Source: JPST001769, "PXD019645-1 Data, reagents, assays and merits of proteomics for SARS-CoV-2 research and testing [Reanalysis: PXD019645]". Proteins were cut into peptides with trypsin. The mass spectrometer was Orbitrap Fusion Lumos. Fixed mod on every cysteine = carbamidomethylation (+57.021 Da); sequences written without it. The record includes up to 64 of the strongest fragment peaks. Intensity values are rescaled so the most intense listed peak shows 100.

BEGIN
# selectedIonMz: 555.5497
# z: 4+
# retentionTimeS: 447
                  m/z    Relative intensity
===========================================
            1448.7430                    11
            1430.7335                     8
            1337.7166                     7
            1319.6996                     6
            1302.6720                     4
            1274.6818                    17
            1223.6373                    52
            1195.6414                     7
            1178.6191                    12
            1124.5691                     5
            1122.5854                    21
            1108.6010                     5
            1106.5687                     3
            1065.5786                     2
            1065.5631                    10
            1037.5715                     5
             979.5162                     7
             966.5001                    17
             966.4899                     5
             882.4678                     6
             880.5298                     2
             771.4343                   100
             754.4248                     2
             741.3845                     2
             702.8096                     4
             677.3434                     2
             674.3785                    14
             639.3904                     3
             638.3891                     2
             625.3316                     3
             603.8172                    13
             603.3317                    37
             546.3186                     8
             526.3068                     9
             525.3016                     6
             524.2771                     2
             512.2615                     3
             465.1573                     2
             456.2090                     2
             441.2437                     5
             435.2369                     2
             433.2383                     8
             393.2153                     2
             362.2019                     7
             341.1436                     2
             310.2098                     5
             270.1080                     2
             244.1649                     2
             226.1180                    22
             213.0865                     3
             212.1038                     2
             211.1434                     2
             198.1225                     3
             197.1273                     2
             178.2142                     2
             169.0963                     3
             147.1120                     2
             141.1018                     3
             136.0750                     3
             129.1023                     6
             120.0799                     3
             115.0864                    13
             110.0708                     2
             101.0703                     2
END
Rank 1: DKRPLSGPDVGTPQPAGLASGAK
Confidence: 99%
Elemental formula: C95H159N29O32; Calculated monoisotopic mass: 2218.1706 Da; Bonds covered: 11 of 22; Stretches of unproven order: D1-G7, P8-D9, P13-Q14, A16-G17, S20-A22
Annotation:
101.0703	immonium Q
129.1023	y1-H2O
141.1018	internal PA-CO
147.1120	y1
169.0963	internal PA
211.1434	internal PL
213.0865	internal PD
226.1180	b2-H2O
270.1080	internal GPD
362.2019	y4
433.2383	y5
441.2437	y10-H2O^2
524.2771	b10-H2O^2
546.3186	y6
674.3785	y8
754.4248	b7
771.4343	y9
882.4678	y10-NH3
966.5001	b9
979.5162	y11-NH3
1037.5715	a10
1065.5631	b10
1122.5854	b11
1195.6414	a12
1223.6373	b12
1302.6720	b13-H2O
1430.7335	b14-H2O
1448.7430	b14